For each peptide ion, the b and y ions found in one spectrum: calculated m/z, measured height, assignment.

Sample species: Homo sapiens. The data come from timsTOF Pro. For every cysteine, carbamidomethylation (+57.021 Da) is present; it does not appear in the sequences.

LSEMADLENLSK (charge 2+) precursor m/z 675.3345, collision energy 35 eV
201.1234 = 129 "b2", 234.1448 = 90 "y2", 330.1660 = 206 "b3", 347.2289 = 150 "y3", 461.2065 = 107 "b4",
461.2718 = 135 "y4", 532.2435 = 196 "b5", 590.3144 = 317 "y5", 647.2705 = 174 "b6", 703.3985 = 131 "y6",
760.3546 = 106 "b7", 818.4254 = 640 "y7", 889.3972 = 286 "b8", 889.4625 = 999 "y8", 1003.4401 = 99 "b9",
1020.5031 = 276 "y9", 1149.5457 = 214 "y10", 1236.5776 = 85 "y11"

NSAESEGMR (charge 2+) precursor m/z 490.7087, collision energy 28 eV
363.1809 = 999 "y3", 402.1619 = 475 "b4", 492.2235 = 475 "y4", 579.2555 = 319 "y5", 708.2981 = 427 "y6",
779.3352 = 238 "y7", 866.3672 = 508 "y8"

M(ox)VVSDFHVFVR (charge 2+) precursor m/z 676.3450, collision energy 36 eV
421.2558 = 706 "y3", 520.3242 = 559 "y4", 548.2385 = 999 "b5", 657.3831 = 816 "y5", 804.4515 = 972 "y6",
919.4785 = 321 "y7", 1006.5105 = 806 "y8", 1105.5789 = 348 "y9"

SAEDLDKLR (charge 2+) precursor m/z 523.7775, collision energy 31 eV
288.1190 = 291 "b3", 288.2030 = 370 "y2", 403.1460 = 515 "b4", 416.2980 = 539 "y3", 531.3250 = 555 "y4",
644.4090 = 736 "y5", 759.4359 = 476 "y6", 888.4785 = 999 "y7", 959.5156 = 378 "y8"

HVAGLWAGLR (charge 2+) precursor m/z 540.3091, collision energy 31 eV
237.1346 = 108 "b2", 288.2030 = 81 "y2", 308.1717 = 174 "b3", 345.2245 = 153 "y3", 365.1932 = 52 "b4",
416.2616 = 82 "y4", 478.2773 = 67 "b5", 602.3409 = 272 "y5", 715.4250 = 74 "y6", 735.3937 = 8 "b7",
772.4464 = 192 "y7", 792.4152 = 71 "b8", 843.4835 = 999 "y8", 905.4992 = 32 "b9", 942.5519 = 349 "y9"

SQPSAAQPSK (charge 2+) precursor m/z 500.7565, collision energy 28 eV
216.0979 = 273 "b2", 331.1976 = 430 "y3", 400.1827 = 356 "b4", 530.2933 = 242 "y5", 601.3304 = 250 "y6",
688.3624 = 196 "y7", 785.4152 = 999 "y8"

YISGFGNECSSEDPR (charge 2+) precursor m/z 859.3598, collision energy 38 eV
272.1717 = 999 "y2", 568.2766 = 773 "b5", 690.3053 = 443 "y6", 850.3359 = 405 "y7", 868.3835 = 594 "b8",
979.3785 = 659 "y8", 1150.4430 = 217 "y10", 1297.5114 = 848 "y11", 1354.5328 = 650 "y12", 1441.5648 = 462 "y13"

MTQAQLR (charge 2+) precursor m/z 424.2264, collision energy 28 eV
233.0954 = 683 "b2", 288.2030 = 517 "y2", 416.2616 = 437 "y3", 487.2987 = 377 "y4", 615.3573 = 999 "y5",
716.4050 = 979 "y6"